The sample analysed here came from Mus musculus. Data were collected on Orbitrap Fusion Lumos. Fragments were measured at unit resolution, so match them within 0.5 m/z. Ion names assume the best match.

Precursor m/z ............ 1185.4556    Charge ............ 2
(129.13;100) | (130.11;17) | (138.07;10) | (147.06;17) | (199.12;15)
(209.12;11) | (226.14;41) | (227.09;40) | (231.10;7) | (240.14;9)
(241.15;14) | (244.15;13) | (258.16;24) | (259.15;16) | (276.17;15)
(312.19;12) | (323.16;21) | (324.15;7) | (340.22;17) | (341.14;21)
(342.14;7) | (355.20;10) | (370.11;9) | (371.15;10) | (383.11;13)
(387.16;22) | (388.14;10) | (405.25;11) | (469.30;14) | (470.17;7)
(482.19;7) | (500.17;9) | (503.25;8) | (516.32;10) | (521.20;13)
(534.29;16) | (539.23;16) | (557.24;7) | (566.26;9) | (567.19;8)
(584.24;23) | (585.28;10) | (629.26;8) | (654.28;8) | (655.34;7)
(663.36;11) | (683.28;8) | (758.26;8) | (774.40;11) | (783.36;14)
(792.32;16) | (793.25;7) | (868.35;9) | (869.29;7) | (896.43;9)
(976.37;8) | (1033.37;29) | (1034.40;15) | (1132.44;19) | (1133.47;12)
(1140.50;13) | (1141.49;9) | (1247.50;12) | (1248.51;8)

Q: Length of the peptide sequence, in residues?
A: 20 amino acid residues.

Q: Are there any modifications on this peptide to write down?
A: Yes; dehydration on the N-terminus and phosphorylation on S13.

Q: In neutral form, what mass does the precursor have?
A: 2368.897 Da = 2 × (m/z − 1.00728).

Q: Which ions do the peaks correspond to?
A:
y1 +K	147.06
y2 +E	276.17
y3 +E	405.25
y4 +E	534.29
y5 +E	663.36
y6 +E	792.32
b2 +[Dehydrated]-ES	199.12
b5 +DDK	557.24
b6 +P	654.28
b7 +E	783.36
b8 +I	896.43
b10 +ED	1140.50
y1-H2O	129.13
y2-H2O	258.16
y8-H3PO4	976.37
y9-H3PO4	1033.37
y10-H3PO4	1132.44
y11-H3PO4	1247.50
b5-H2O	539.23
b13-H3PO4²⁺	683.28
a8	868.35
y6 iso1	793.25
y9-H3PO4 iso1	1034.40
y10-H3PO4 iso1	1133.47
b10 iso1	1141.49
y11-H3PO4 iso1	1248.51

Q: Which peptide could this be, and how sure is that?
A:
1) [Dehydrated]-ESDDKPEIEDVGS[Phospho]DEEEEEK - 0.99

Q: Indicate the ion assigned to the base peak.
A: m/z: 129.13 | Ion: y1-H2O | Description: the last residue (K), charge 1+ after loss of water

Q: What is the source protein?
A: Heat shock protein HSP 90-alpha (Hsp90aa1, P07901), residues 251 to 270.